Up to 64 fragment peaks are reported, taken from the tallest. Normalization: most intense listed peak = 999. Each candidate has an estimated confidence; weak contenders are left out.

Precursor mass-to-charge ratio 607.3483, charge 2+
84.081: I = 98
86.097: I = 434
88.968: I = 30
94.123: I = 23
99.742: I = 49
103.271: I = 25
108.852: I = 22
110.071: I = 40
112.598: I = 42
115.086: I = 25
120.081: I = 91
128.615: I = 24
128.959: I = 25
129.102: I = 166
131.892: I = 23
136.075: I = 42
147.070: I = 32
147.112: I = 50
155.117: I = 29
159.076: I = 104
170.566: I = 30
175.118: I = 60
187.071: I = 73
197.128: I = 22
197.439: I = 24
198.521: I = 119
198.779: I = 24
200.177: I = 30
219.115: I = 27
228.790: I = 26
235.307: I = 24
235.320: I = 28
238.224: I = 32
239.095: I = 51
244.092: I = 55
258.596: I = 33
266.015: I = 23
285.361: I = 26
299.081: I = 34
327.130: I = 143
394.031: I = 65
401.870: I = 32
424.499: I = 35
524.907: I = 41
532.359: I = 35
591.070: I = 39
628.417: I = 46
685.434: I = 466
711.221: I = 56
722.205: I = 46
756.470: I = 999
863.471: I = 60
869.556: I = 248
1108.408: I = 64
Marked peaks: {"y1": 175.118, "y5": 628.417, "y6": 685.434, "y7": 756.470, "y8": 869.556, "b2": 187.071, "b3": 244.092, "b4-H2O": 327.130, "a2": 159.076, "Imm-L/I": 86.097}
Likeliest peptide: DAGTIAGLNILR (prob. 99%)
Modified residues: none
Molecular formula: C52H92N16O17
Theoretical neutral mass: 1212.6826 Da
Precursor mass error: -0.5 ppm
Bond coverage: 7 of 11
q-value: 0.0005
Species: Schistosoma mansoni
Measured neutral mass: 1212.682 Da

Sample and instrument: Material from Schistosoma mansoni was analysed. Sample details: material: esophageal fragment of adult worm; time: adult, 45 days after mouse infection. Proteolytic enzyme: trypsin. Note that the instrument was Q Exactive HF.